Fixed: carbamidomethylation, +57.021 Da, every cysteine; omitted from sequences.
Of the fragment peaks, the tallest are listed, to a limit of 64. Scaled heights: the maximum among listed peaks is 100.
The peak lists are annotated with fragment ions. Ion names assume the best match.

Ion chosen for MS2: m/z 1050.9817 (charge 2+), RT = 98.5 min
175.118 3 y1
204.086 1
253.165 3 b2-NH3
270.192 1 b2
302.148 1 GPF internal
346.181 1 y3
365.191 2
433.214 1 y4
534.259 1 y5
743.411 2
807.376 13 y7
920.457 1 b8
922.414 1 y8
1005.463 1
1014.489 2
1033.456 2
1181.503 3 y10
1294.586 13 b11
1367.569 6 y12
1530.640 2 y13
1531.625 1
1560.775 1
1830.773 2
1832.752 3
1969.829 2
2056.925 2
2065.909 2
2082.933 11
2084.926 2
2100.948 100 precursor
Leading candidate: LRGPFYGECVDCLTSGNR (confidence 0.99)
PTMs: only the fixed ones
Elemental formula: C88H137N27O29S2
Calculated mass: 2099.9517 Da
Matched intensity: 79%
Bond coverage: 10 of 17
Residues the ladder does not order: L1-R2, G3-F5, G7-E8, C9-V10, C12-L13, G16-N17

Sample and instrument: The sample was prepared from Schistosoma mansoni. Sample details: material: male posterior third (back end); time: adult, 45 days after mouse infection; sex: male. The proteins had been digested by trypsin.